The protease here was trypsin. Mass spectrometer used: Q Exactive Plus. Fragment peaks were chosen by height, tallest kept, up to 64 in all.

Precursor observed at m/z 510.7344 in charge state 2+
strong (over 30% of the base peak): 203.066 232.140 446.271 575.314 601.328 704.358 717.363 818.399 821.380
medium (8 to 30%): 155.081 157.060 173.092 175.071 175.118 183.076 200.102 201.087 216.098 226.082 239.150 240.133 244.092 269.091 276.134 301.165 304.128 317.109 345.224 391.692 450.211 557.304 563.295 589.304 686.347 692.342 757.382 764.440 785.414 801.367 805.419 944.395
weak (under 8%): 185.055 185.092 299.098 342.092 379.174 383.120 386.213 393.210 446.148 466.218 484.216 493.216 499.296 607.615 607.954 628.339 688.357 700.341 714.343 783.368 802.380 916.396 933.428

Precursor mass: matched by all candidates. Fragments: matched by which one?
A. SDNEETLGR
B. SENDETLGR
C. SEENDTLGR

Option: A; peptide: SDNEETLGR. b and y ions that find a matching peak: 11 for A, 7 for B and 5 for C.

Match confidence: 99%
What each peak is: 175.118 y1+ | 232.140 y2+ | 345.224 y3+ | 446.271 y4+ | 575.314 y5+ | 704.358 y6+ | 818.399 y7+ | 933.428 y8+ | 203.066 b2+ | 317.109 b3+ | 446.148 b4+ | 557.304 y5-H2O+ | 686.347 y6-H2O+ | 801.367 y7-NH3+ | 916.396 y8-NH3+ | 185.055 b2-H2O+ | 299.098 b3-H2O+ | 175.071 a2+ | 216.098 internal-NE-CO | 226.082 internal-NE-H2O | 244.092 internal-NE